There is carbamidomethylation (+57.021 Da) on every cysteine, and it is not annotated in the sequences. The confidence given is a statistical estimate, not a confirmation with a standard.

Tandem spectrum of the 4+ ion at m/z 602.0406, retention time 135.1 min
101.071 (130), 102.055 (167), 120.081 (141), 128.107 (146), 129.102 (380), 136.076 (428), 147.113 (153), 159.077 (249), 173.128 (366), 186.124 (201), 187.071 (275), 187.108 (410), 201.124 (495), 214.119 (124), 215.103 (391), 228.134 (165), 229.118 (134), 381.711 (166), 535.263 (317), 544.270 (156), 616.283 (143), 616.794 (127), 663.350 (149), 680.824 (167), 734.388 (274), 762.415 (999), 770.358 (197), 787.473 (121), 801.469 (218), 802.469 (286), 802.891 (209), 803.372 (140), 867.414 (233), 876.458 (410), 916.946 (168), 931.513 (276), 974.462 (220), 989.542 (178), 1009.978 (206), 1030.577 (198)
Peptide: VTGEADVEFATHEDAVAAMAKDK
Conf.: 0.90
Molecular formula: C102H161N27O38S; Monoisotopic mass: 2404.1217 Da; Error: +4.8 ppm; Matched intensity: 36%; From protein: Heterogeneous nuclear ribonucleoprotein H2 (HNRNPH2, P55795); Observed mass: 2404.133 Da
Annotation:
m/z 102.055: immonium E
m/z 120.081: immonium F
m/z 129.102: y1-H2O
m/z 147.113: y1
m/z 173.128: a2
m/z 187.108: y3-NH3 2+
m/z 201.124: b2
m/z 663.350: y6
m/z 734.388: y7
m/z 802.891: y15 2+
m/z 867.414: y16 2+
m/z 916.946: y17 2+
m/z 974.462: y18 2+
m/z 1009.978: y19 2+

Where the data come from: The sample was prepared from Homo sapiens. The sample: strain: HCC1937; material: cells; extract: HLA class I bound peptides (immunoprecipitation); method: Q Exactive. Precursors were fragmented using HCD.